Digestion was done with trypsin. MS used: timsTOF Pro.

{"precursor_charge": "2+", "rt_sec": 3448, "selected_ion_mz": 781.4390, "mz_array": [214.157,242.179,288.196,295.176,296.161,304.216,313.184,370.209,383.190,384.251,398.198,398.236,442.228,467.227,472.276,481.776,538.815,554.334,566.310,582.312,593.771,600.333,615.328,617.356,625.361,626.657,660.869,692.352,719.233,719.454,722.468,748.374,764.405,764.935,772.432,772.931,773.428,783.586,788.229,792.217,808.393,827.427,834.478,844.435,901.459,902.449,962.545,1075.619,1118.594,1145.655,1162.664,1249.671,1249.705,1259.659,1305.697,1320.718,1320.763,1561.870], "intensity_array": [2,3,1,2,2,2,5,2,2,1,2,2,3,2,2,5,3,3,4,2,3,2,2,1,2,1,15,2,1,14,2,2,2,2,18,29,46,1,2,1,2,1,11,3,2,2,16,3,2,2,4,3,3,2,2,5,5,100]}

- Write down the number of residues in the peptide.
  Length: 14 residues.

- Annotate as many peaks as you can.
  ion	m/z
precursor	1561.87
precursor-NH3 2+ M+1	773.43
precursor-NH3 2+	772.93
precursor-H2O 2+	772.43
y8	962.55
y12 2+	660.87
y6	719.45
y7	834.48
b3	313.18
y12	1320.72
y8 2+	481.78
y10	1162.66
y11	1249.71
y9	1075.62
b3-NH3	296.16
b6	600.33
y11 2+	625.36
a2	214.16
b4-NH3	383.19
b3-H2O	295.18
b12	1259.66

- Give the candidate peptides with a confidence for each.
  QLASSLQDGFVLKR [99%]